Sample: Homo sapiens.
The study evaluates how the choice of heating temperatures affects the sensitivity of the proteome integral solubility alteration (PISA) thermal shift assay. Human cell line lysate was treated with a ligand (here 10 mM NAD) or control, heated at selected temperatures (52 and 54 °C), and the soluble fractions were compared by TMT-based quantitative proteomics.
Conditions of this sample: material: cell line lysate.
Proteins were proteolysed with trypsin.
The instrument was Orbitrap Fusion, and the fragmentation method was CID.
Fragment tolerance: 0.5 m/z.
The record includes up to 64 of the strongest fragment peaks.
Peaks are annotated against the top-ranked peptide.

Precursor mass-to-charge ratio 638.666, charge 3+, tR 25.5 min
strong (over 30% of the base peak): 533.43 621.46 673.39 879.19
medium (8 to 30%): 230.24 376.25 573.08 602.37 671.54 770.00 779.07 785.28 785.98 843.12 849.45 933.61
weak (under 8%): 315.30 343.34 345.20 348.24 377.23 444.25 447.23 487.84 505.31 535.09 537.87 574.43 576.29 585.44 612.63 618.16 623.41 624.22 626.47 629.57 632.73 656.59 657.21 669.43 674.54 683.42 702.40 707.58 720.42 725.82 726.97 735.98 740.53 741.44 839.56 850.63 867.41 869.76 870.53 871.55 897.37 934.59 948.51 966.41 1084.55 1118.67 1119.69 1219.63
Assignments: y1 +K(tmt) (376.25), y2 +E (505.31), y3 +P (602.37), y4 +A (673.39), y6 +GD(na) (867.41), y7 +V (966.41), y8^2 +V (533.43), y10^2 +FE (671.54), y11^2 +E (735.98), y12^2 +V (785.28), b1 +(tmt)-D (345.20), b2 +V (444.25), b4 +EF (720.42), b5 +E (849.45), b6 +V (948.51), b9^2 +VGD(na) (621.46), b12^2 +APE (770.00), b4-18 (702.40), y1 13C (377.23), y4 13C (674.54), b5 13C (850.63)
Candidate: (tmt)-DVEFEVVGDAPEK(tmt) plus a sodium ion in place of a proton (+21.982 Da), site not determined [fairly confident]
Protein: SUMO-activating enzyme subunit 2 (UBA2, Q9UBT2)
Neutral mass: 1912.976 Da